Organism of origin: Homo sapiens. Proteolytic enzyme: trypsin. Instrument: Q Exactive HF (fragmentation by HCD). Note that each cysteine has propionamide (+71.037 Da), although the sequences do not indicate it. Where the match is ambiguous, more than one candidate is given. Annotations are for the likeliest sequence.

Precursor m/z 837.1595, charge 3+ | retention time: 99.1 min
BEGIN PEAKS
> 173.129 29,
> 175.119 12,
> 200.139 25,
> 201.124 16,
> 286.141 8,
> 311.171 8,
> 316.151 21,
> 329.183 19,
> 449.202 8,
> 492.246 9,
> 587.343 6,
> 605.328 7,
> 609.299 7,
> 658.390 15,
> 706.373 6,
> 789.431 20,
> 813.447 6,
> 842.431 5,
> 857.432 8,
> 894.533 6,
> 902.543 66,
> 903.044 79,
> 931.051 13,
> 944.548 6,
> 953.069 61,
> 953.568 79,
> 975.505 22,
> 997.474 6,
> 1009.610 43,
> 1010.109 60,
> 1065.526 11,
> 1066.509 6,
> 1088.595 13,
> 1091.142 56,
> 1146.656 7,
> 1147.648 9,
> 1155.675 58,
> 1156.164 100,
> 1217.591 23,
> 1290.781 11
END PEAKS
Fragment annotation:
y1 +R	175.12
y11	1290.78
y15(2+)	902.54
y16(2+) +T	953.07
y17(2+) +I	1009.61
y18(2+) +Y	1091.14
b2 +AK	200.14
b3 +E	329.18
b4 +Y	492.25
b5 +I	605.33
b6 +T	706.37
y16-NH3(2+)	944.55
y19-H2O(2+)	1146.66
b3-H2O	311.17
y15(2+) M+1	903.04
y16(2+) M+1	953.57
y17(2+) M+1	1010.11
ID: AKEYITPFIRPVMQALLHIIR [very likely, 90%]
Modified residues: none; Molecular formula: C118H193N31O27S; Precursor mass error: +6.5 ppm; Share of listed intensity explained: 57%; Bond coverage: 7 of 20; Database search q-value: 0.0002; From protein: Importin-7 (IPO7, O95373); Organism: Homo sapiens; Neutral mass: 2508.457 Da